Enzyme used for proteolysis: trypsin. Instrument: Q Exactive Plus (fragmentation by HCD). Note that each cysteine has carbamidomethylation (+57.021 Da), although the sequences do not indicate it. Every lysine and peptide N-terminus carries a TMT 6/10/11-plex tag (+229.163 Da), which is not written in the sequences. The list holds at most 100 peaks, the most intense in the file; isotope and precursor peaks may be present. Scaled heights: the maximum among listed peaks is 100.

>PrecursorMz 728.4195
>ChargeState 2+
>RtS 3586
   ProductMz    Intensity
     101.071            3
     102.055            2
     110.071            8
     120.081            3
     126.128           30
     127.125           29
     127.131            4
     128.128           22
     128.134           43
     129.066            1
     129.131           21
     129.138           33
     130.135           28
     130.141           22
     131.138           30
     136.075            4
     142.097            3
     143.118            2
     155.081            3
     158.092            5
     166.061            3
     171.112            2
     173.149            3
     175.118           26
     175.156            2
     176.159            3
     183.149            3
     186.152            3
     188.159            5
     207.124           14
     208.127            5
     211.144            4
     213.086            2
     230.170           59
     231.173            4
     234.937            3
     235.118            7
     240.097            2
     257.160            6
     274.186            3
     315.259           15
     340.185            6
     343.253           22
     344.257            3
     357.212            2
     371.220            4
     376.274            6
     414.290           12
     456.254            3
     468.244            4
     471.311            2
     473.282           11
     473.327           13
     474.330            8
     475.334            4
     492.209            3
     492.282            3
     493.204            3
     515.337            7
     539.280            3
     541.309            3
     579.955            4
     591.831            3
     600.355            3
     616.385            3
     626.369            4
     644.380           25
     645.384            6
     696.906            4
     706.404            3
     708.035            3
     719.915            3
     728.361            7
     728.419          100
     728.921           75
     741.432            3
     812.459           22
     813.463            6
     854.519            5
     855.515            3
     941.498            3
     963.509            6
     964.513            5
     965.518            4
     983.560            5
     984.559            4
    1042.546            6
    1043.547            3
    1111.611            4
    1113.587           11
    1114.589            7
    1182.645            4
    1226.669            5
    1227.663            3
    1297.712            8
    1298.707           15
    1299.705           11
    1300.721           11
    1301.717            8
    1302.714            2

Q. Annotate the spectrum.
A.
m/z 175.118: y1
m/z 274.186: y2
m/z 473.282: y4
m/z 812.459: y7
m/z 941.498: y8
m/z 1042.546: y9
m/z 1113.587: y10
m/z 343.253: b1
m/z 414.290: b2
m/z 515.337: b3
m/z 644.380: b4
m/z 741.432: b5
m/z 854.519: b6
m/z 983.560: b7
m/z 1111.611: b8
m/z 1182.645: b9
m/z 158.092: y1-17
m/z 257.160: y2-17
m/z 456.254: y4-17
m/z 626.369: b4-18
m/z 315.259: a1
m/z 616.385: a4
m/z 728.419: precursor^2
m/z 143.118: internal AV-28
m/z 171.112: internal AV
m/z 183.149: internal PL-28
m/z 211.144: internal PL
m/z 340.185: internal EPL
m/z 468.244: internal PLEQ
m/z 539.280: internal PLEQA
m/z 101.071: imm. Q
m/z 102.055: imm. E
m/z 230.170: whole tag
m/z 126.128: tag reporter
m/z 127.125: tag reporter
m/z 127.131: tag reporter
m/z 128.128: tag reporter
m/z 128.134: tag reporter
m/z 129.131: tag reporter
m/z 129.138: tag reporter
m/z 130.135: tag reporter
m/z 130.141: tag reporter
m/z 131.138: tag reporter
m/z 231.173: whole tag 13C
m/z 344.257: b1 13C
m/z 645.384: b4 13C
m/z 728.921: precursor^2 13C
m/z 813.463: y7 13C
m/z 855.515: b6 13C
m/z 984.559: b7 13C
m/z 1043.547: y9 13C
m/z 1114.589: y10 13C

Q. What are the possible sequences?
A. LATEPLEQAVR (confidence 99%)